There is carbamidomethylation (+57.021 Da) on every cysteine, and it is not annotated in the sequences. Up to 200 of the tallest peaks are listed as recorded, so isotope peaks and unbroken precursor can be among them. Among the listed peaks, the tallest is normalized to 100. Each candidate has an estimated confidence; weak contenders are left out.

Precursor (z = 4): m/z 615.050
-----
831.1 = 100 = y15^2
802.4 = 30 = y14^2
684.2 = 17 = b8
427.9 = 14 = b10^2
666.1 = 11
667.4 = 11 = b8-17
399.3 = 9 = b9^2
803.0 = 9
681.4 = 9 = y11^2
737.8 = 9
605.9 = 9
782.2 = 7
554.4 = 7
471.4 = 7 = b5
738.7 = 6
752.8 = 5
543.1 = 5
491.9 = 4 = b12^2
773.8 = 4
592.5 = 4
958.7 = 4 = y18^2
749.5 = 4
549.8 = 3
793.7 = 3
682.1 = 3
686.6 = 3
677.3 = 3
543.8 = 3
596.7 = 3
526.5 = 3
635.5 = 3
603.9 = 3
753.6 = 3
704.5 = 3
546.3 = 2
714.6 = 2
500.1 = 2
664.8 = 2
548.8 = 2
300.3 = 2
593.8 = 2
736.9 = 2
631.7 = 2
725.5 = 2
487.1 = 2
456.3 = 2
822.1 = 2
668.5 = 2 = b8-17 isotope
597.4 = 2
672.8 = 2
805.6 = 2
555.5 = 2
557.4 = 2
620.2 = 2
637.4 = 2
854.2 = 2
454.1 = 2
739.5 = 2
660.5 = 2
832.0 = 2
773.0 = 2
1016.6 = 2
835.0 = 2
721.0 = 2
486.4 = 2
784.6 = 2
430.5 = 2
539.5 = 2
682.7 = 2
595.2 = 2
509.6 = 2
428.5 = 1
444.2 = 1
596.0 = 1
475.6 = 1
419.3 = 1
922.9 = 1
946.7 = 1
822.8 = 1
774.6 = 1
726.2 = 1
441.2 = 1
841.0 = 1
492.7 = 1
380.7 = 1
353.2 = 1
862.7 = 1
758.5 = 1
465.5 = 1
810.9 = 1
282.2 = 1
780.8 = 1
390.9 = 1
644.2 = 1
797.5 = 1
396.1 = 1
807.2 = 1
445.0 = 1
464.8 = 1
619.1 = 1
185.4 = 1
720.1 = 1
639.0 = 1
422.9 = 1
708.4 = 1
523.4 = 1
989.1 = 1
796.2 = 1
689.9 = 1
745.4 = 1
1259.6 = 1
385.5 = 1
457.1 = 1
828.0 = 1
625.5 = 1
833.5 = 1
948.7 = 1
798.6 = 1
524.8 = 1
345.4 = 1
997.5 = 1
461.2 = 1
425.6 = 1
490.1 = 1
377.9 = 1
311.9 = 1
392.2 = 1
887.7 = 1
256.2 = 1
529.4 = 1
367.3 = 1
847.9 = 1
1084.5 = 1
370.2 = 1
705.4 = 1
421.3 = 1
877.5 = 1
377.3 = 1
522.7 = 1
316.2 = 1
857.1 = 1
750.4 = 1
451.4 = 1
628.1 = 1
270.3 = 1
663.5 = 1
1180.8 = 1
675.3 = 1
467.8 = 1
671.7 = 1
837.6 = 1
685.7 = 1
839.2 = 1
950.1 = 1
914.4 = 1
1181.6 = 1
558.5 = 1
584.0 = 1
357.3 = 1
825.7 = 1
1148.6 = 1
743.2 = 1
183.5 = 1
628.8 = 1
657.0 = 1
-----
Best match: LAANTAAALGGANPEQTLAKIS(ph)S(ph)K [50%]; or LAANTAAALGGANPEQT(ph)LAKIS(ph)SK [25%]; or LAANTAAALGGANPEQT(ph)LAKISS(ph)K [25%]
The peaks do not settle the modification site.

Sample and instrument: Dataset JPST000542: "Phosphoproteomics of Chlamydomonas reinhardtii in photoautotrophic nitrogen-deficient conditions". Sample details: organism: Chlamydomonas reinhardtii; material: cells; genotype: wild type; medium: photoautotrophic, nitrogen-deficient, air with 5% CO2. The proteins were cleaved with trypsin. Measurements were performed with LTQ Orbitrap as the instrument. Expect fragment mass errors of up to 0.5 m/z.